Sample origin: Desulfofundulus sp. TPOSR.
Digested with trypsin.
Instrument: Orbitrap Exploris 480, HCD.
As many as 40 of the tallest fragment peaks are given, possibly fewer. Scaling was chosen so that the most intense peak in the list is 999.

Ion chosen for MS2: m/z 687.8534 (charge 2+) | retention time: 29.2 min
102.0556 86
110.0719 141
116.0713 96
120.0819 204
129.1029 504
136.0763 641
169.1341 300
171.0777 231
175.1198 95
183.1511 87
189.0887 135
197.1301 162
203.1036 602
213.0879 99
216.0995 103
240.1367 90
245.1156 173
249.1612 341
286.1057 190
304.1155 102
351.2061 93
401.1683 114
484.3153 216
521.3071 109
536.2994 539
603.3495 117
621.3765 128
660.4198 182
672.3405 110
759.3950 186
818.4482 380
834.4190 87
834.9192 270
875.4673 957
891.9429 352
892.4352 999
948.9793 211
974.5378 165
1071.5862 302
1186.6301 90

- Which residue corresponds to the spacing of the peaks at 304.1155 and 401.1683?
  Subtraction gives 97.0528, which matches the residue mass of proline (P) (97.0528).

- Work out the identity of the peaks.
  351.2061 = y3 | 521.3071 = y5 | 818.4482 = y8 | 875.4673 = y9 | 974.5378 = y10 | 1071.5862 = y11 | 536.2994 = y11 2+ | 1186.6301 = y12 | 189.0887 = b2 | 304.1155 = b3 | 401.1683 = b4 | 129.1029 = y1-H2O | 171.0777 = b2-H2O | 286.1057 = b3-H2O | 102.0556 = imm. E | 120.0819 = imm. F

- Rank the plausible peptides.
  #1 STDPVGPAEGLFGK: near certain, 99%

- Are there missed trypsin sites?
  It has none.

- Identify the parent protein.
  Polyamine aminopropyltransferase (speE, A0A1M6L4E5, Desulfofundulus thermosubterraneus), residues 156 to 169.

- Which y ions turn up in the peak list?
  y3, y5, y8, y9, y10, y11 and y12.